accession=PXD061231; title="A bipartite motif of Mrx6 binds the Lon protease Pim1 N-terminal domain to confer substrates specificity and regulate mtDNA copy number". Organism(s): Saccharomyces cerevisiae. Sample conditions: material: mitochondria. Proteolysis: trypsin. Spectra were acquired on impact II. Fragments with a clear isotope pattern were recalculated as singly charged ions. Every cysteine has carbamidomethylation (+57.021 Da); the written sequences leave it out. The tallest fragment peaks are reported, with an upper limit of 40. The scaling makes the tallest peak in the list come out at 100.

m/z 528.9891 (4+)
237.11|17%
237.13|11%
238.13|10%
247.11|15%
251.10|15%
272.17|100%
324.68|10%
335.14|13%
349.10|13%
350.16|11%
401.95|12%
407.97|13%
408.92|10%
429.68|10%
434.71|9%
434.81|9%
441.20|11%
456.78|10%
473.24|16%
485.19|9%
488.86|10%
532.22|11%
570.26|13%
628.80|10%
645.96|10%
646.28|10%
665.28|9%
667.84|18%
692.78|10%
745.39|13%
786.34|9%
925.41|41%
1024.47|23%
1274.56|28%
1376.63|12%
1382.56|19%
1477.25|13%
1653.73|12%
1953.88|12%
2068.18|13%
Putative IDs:
1. VDGTSPADDHNYGGSRPDPR (60%)
2. none of these (40%)
Peak identities: y2 at 272.17; b13++ at 665.28; y15 at 1653.73